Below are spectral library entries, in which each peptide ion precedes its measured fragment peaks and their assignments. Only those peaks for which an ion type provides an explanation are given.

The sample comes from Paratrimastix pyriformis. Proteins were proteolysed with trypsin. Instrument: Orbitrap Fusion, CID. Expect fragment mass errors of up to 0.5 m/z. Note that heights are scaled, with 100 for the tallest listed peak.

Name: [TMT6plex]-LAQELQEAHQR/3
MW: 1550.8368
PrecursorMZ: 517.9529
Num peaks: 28
175.17 4 y1+
220.71 4 y3++
303.20 16 y2+
320.60 4 y5++
336.23 14 b4++
343.25 3 b1+
384.75 4 y6++
392.83 16 b5++
414.30 14 b2+
415.36 5 b2+ M+1
440.26 23 y3+
441.25 25 y7++
506.03 12 y8++
511.83 100 prec-H2O+++
542.33 21 b3+
543.30 4 b3+ M+1
623.29 3 y5-NH3+
625.29 15 b9++
640.33 47 y5+
671.38 89 b4+
672.46 13 b4+ M+1
689.51 13 b10++
751.35 10 y6-NH3+
768.43 49 y6+
784.66 33 b5+
881.42 5 y7+
912.68 7 b6+
1112.71 7 b8+
Conf.: 99%

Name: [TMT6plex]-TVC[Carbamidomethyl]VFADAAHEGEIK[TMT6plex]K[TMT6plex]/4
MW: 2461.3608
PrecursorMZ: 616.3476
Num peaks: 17
376.33 12 y1+
423.93 12 y3++
454.50 24 b6++
481.04 30 y9+++
517.06 96 y5++
572.25 17 b3-H2O+
581.58 88 y6++
590.25 36 b3+
650.29 100 y7++
685.56 33 y8++
715.88 22 b11++
720.94 13 y9++
769.56 31 y10-H2O++
778.75 29 y10++
814.21 20 y11++
1022.54 14 b7+
1164.61 13 b9+
Conf.: 99%

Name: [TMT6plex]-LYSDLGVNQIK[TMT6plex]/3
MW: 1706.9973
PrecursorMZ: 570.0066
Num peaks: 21
366.25 27 y4++
376.27 100 y1+
377.29 6 y1+ M+1
415.87 4 y5++
439.83 5 b6++
489.28 69 y2+
490.26 9 y2+ M+1
546.27 9 b8++
558.52 16 y8++
563.96 11 prec-H2O+++
601.61 10 y9++ or b9-H2O++
610.41 84 b9++
617.37 7 y3+
666.91 97 b10++
731.49 14 y4+
878.49 15 b6+
879.68 4 b6+ M+1
977.52 24 b7+
978.63 7 b7+ M+1
1091.65 3 b8+
1219.75 3 b9+
Conf.: 99%

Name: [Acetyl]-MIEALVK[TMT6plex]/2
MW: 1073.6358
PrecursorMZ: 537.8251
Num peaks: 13
287.23 2 b2+
376.36 100 y1+
416.18 8 b3+
451.35 8 y6++
475.39 59 y2+
487.22 25 b4+
528.83 14 prec-H2O++
588.44 16 y3+
600.28 54 b5+
601.26 4 b5+ M+1
659.43 6 y4+
699.37 78 b6+
788.46 2 y5+
Conf.: 99%